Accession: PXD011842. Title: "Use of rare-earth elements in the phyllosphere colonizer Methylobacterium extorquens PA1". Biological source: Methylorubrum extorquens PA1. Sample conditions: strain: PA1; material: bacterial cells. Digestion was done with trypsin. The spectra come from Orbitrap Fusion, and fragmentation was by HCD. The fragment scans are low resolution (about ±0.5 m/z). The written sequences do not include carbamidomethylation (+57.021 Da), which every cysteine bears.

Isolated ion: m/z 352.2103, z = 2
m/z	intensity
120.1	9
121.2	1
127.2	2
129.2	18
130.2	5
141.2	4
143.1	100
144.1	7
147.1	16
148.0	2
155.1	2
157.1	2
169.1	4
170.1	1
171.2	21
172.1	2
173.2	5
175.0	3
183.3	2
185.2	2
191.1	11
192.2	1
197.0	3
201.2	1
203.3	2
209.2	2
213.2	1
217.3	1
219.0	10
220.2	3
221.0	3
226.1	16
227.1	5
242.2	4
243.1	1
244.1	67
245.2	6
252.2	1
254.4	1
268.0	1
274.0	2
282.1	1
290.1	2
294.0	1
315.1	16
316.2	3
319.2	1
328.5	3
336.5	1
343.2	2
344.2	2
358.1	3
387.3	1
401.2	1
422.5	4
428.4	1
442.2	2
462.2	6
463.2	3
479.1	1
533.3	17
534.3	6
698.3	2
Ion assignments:
147.1 y1 +K
244.1 y2 +P
315.1 y3 +A
462.2 y4 +F
533.3 y5 +A
171.2 b2 +GL
242.2 b3 +A
129.2 y1-H2O
226.1 y2-H2O
442.2 b5-H2O
143.1 a2
120.1 Imm-F
534.3 y5 iso1
Assignment: GLAFAPK
Certainty: high, 99%
Mods: none
Chemical formula: C34H54N8O8
Theoretical neutral mass: 702.4065 Da
Cleavages seen: 5 of 6
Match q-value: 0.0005
Order not fixed by the main ion series: G1-L2